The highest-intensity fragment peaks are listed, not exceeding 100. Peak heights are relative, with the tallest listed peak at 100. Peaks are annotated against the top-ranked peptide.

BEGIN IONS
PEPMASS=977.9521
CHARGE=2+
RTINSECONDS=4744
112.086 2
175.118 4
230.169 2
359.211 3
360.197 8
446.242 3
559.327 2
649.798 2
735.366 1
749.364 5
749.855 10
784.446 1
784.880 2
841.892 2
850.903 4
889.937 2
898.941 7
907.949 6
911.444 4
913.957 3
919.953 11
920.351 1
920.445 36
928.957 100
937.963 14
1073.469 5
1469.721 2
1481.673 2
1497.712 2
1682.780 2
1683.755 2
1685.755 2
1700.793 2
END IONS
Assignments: y(1) +R (175.118) | y(4) +AGG (360.197) | y(15) (1073.469) | b(1) +[TMT6plex]-E (359.211) | b(2) +S (446.242) | b(3) +L (559.327) | y(17)-H3PO4 2+ (649.798) | y(19)-H3PO4 2+ (749.855) | b(5)-H3PO4 (784.446) | b(16)-H3PO4 (1497.712) | b(16)-H3PO4 2+ (749.364) | b(17)-H3PO4 2+ (784.880) | parent-H3PO4 2+ (928.957) | imm(R-NH3) (112.086) | whole tag (230.169)
Ranked matches:
- [TMT6plex]-ESLS[Phospho]RGGGGGGGGGAEAGGR (prob. 0.90)
Modifications: a TMT 6/10/11-plex tag on the N-terminus and phosphorylation on S4
Formula: C70[13C]4H125N27[15N]O32P
Calculated monoisotopic mass: 1953.8857 Da
Precursor error: +2.0 ppm
Backbone bonds with an ion: 6 of 19
Precursor neutral mass: 1953.890 Da
Residues whose order the peaks leave open: S4-R5, G6-E16, A17-G19

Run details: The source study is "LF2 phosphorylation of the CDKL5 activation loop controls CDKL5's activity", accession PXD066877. The sample is from Chlamydomonas reinhardtii. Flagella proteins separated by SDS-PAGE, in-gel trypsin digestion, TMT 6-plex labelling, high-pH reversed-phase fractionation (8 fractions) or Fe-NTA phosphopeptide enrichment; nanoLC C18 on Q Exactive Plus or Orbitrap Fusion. Conditions of this sample: method: TMT 6-plex, Q Exactive Plus. Peptides were generated by digestion with trypsin. Peptide fragmentation: HCD.